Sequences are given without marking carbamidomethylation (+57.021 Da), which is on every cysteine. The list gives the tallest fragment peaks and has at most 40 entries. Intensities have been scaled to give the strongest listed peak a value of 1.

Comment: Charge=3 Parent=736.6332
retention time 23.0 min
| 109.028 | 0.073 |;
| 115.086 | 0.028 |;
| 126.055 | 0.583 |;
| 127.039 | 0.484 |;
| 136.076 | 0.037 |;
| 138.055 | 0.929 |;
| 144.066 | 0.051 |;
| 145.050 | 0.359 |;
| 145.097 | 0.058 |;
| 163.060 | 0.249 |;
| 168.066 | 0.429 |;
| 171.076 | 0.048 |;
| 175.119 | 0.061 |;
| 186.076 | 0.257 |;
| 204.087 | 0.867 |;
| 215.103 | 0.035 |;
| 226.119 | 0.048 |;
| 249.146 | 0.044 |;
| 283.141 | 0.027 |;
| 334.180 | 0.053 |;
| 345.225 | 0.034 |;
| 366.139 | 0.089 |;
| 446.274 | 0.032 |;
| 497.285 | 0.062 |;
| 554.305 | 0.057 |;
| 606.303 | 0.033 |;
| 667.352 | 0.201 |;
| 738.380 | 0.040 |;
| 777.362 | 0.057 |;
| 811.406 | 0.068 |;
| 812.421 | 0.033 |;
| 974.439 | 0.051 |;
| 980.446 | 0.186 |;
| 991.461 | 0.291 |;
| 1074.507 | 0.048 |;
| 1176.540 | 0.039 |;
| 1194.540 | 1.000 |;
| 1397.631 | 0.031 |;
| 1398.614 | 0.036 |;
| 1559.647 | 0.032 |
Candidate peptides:
1. VDGN[Glycan:HexNAc2Hex5]CTGLR [0.90]
Modifications: an N-glycan of composition HexNAc2Hex5 on N4 | Molecular formula: C84H142N16O50S | Precursor error: -0.2 ppm | Intensity explained: 59% | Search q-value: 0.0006
Explained peaks:
175.119 y1
345.225 y3
446.274 y4
606.303 y5
777.362 y7
215.103 b2
138.055 ox HexNAc fragment
144.066 ox HexNAc fragment
168.066 ox HexNAc-2H2O
186.076 ox HexNAc-H2O
204.087 ox HexNAc
366.139 ox HexHexNAc
991.461 Y0
1194.540 Y1
1397.631 Y2

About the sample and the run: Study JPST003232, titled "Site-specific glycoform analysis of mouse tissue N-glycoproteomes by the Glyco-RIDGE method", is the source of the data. Source species: Mus musculus. Sample details: material: pancreas. Enzymatic digestion was performed using trypsin. The spectra were recorded on LTQ Orbitrap Velos.